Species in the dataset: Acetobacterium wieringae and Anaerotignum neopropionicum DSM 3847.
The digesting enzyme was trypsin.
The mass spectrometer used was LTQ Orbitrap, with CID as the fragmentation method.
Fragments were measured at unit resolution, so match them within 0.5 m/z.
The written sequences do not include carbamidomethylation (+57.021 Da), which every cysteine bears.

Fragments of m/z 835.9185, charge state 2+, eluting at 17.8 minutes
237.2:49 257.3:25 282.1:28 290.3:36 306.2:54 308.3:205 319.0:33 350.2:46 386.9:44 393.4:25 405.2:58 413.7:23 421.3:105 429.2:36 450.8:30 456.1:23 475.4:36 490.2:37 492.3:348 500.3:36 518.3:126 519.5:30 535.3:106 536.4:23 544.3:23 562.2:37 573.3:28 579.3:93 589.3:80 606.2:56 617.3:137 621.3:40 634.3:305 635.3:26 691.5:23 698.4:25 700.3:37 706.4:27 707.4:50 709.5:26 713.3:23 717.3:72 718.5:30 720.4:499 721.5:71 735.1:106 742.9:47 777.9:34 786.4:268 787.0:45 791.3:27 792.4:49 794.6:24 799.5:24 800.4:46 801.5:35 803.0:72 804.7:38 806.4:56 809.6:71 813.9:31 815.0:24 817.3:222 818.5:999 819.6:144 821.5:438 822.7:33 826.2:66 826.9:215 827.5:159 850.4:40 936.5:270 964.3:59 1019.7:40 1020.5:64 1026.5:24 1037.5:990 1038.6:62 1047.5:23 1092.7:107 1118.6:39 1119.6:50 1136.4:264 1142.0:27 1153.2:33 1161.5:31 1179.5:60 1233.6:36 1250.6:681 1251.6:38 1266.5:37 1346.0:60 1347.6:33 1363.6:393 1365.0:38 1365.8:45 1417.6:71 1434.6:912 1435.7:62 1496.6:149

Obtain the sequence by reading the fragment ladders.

A neutral mass of 1669.822 Da follows from the precursor at m/z 835.9185 with charge 2+.

y series | from C-terminus | start H2O + H+ (19.018):
y2 306.2: +287.2 = a gap (could be M + R, or T + W, in either order)
y3 405.2: +99.0 = V
y4 492.3: +87.1 = S
y5 579.3: +87.0 = S
y7 821.5: +242.2 = a gap (could be E + L/I, or K/Q + N, in either order)
y8 936.5: +115.0 = D
y9 1037.5: +101.0 = T
y10 1136.4: +98.9 = V
y11 1250.6: +114.2 = N
y12 1363.6: +113.0 = L/I
y13 1434.6: +71.0 = A
Gap between the last y ion and the whole peptide (MH+): 236.2 = a gap (could be H + V, in either order)

b series (read from the N-terminus; start 1.007, a proton):
b2 237.2: +236.2 = a gap (could be H + V, in either order)
b3 308.3: +71.1 = A
b4 421.3: +113.0 = L/I
b5 535.3: +114.0 = N
b6 634.3: +99.0 = V
b8 850.4: +216.1 = a gap (could be D + T, or E + S, in either order)
b10 1092.7: +242.3 = a gap (could be E + L/I, or K/Q + N, in either order)
b11 1179.5: +86.8 = S
b? 1365.8: +186.3 = a gap (could be W, or A + D, or E + G, or S + V, in either order)
b? 1496.6: +130.8 = M
Delta (MH+ - H2O - last b): 156.2 = R

Sequence with mass gaps: <gap 236.2>ALNVTD<gap 242.3>SSVMR. L is written for L/I.

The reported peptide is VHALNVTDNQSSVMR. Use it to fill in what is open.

236.2 Da is VH, whose residues add up to 236.127.
242.3 Da is NQ, whose residues add up to 242.102.
Total: 1669.821 Da calculated, 1669.822 Da from the precursor.

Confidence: 0.99
Interpreted peaks: b2 = 237.2; y2 = 306.2; b3 = 308.3; a4 = 393.4; y3 = 405.2; b4 = 421.3; y4 = 492.3; b5-NH3 = 518.3; b5 = 535.3; b5 13C = 536.4; y5 = 579.3; b6-NH3 = 617.3; b6 = 634.3; b6 13C = 635.3; b7-H2O = 717.3; y14^2 = 786.4; y7 = 821.5; precursor-H2O^2 = 826.9; b8 = 850.4; y8 = 936.5; y9-NH3 = 1020.5; y9 = 1037.5; y9 13C = 1038.6; b10 = 1092.7; y10-H2O = 1118.6; y10-NH3 = 1119.6; y10 = 1136.4; b11-H2O = 1161.5; b11 = 1179.5; y11-NH3 = 1233.6; y11 = 1250.6; y11 13C = 1251.6; y12 = 1363.6; b13 = 1365.8; y13 = 1434.6; y13 13C = 1435.7; b14 = 1496.6